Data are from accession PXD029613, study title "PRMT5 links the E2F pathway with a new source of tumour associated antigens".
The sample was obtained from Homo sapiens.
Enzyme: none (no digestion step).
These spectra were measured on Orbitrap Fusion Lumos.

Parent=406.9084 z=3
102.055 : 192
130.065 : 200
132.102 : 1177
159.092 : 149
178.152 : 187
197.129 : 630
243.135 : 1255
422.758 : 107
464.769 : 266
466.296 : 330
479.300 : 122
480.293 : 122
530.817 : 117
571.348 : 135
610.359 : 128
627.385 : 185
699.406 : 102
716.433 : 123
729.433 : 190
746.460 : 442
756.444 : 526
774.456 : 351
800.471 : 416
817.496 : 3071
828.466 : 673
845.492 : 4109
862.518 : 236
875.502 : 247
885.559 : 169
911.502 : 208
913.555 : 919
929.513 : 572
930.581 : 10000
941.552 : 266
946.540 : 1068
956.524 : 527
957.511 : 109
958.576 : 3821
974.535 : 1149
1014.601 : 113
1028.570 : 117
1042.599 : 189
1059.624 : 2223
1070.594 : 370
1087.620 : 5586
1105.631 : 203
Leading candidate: RRFKWAIEL
How sure: 99%
Lower-ranked matches: none found
Modifications: none | Chemical formula: C58H91N17O12 | Mass error: +0.0 ppm | Backbone bonds with an ion: 4 of 8 | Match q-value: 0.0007 | Protein match: ER membrane protein complex subunit 4 (EMC4, Q5J8M3) | Location: 13-21 | Taxon: Homo sapiens | Precursor neutral mass: 1217.703 Da
Peak labels: immonium E 102.055, y1 132.102, immonium W 159.092, y2-H2O 243.135, b4-NH3 571.348, a5 746.460, b5-H2O 756.444, b5 774.456, a6 817.496, b6-NH3 828.466, b6 845.492, a7 930.581, b7-NH3 941.552, b7 958.576, a8 1059.624, b8-NH3 1070.594, b8 1087.620